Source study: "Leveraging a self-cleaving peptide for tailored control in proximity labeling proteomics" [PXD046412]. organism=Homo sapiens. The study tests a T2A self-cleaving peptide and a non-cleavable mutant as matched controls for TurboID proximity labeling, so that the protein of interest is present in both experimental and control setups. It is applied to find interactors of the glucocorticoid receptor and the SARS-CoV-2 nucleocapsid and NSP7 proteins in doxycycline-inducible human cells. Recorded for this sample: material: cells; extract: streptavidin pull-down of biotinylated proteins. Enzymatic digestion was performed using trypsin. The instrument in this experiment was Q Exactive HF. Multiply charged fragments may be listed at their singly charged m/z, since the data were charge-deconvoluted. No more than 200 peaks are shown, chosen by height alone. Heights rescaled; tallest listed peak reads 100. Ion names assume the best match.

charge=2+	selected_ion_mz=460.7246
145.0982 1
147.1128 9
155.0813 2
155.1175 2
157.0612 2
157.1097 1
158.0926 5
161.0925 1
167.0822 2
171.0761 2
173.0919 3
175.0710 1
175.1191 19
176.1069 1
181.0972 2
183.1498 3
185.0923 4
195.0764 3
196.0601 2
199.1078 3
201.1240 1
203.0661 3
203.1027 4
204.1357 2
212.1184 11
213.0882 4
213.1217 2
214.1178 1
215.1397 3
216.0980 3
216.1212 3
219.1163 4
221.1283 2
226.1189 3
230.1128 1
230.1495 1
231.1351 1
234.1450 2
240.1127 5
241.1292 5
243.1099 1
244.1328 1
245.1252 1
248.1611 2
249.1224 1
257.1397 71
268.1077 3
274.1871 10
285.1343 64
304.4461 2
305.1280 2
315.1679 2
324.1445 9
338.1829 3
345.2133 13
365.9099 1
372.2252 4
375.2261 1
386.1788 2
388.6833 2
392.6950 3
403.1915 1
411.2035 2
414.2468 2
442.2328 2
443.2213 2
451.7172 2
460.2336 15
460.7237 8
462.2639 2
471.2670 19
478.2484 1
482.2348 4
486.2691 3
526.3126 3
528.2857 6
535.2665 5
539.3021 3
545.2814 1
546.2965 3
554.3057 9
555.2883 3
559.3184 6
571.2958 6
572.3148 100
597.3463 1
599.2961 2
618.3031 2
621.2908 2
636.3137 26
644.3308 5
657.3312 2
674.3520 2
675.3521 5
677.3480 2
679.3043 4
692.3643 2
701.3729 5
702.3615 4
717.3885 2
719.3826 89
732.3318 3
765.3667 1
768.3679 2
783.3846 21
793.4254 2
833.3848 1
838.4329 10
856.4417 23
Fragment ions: 175.1191 y1 +R | 478.2484 y4 +GVM(ox) | 535.2665 y5 +G | 636.3137 y6 +T | 783.3846 y7 +F | 285.1343 b2 +HF | 386.1788 b3 +T | 599.2961 b6 +GGV | 157.1097 y1-H2O | 158.0926 y1-NH3 | 305.1280 y2-NH3 | 414.2468 y4-CH4SO | 460.2336 y4-H2O | 471.2670 y5-CH4SO | 572.3148 y6-CH4SO | 618.3031 y6-H2O | 719.3826 y7-CH4SO | 765.3667 y7-H2O | 257.1397 a2 | 571.2958 a6 | 451.7172 precursor-H2O^2 | 460.7237 precursor^2 | 214.1178 int. GGV | 216.0980 int. TGG | 315.1679 int. TGGV
ID: HFTGGVM(ox)R
Est. probability: 99%
Modifications: oxidation on M7 | Chemical formula: C39H61N13O11S | Error: +1.3 ppm | Matched intensity: 62% | Protein: Lymphoid-specific helicase (HELLS, Q9NRZ9)